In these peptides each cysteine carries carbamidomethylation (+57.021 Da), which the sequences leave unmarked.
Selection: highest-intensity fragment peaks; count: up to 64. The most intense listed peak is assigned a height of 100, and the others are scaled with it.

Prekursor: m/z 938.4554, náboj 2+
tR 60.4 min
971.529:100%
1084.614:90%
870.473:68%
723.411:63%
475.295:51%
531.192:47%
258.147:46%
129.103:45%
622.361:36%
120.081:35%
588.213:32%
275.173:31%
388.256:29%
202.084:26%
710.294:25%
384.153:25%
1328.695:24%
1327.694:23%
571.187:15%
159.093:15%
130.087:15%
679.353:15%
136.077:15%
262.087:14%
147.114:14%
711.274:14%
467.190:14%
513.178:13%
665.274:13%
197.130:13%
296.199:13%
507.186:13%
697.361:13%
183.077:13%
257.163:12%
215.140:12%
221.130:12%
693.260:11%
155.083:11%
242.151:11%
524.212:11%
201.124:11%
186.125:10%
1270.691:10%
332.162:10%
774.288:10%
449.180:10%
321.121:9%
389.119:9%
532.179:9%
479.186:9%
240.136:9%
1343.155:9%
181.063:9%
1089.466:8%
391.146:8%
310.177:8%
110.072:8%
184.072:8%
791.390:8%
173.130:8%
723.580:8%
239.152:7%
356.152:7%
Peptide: EASNM[Oxidation]GWLTFTFSLQK, 99%
Theoretical neutral mass: 1874.8873 Da; Explained intensity: 73%; Bonds covered: 11 of 15; Protein's organism: Homo sapiens; Neutral mass: 1874.896 Da; Stretches of unproven order: E1-M5
Peak labels: [(120.081, "imm(F)"), (129.103, "y1-H2O"), (130.087, "y1-NH3"), (147.114, "y1"), (159.093, "imm(W)"), (173.130, "internal SL-CO"), (183.077, "b2-H2O"), (184.072, "internal SN-H2O"), (197.130, "internal LT-H2O"), (201.124, "internal SL"), (202.084, "internal SN"), (215.140, "internal LT"), (242.151, "internal LQ"), (257.163, "y2-H2O"), (258.147, "y2-NH3"), (262.087, "internal NM[Oxidation]"), (275.173, "y2"), (384.153, "b4-H2O"), (388.256, "y3"), (391.146, "internal M[Oxidation]GW"), (475.295, "y4"), (531.192, "b5-H2O"), (532.179, "b5-NH3"), (588.213, "b6-H2O"), (622.361, "y5"), (723.411, "y6"), (774.288, "b7-H2O"), (870.473, "y7"), (971.529, "y8"), (1084.614, "y9"), (1270.691, "y10"), (1327.694, "y11"), (1328.695, "y11 isotope")]

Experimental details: Organism(s): Homo sapiens. Peptides were generated by digestion with trypsin. Spectra were acquired by HCD fragmentation.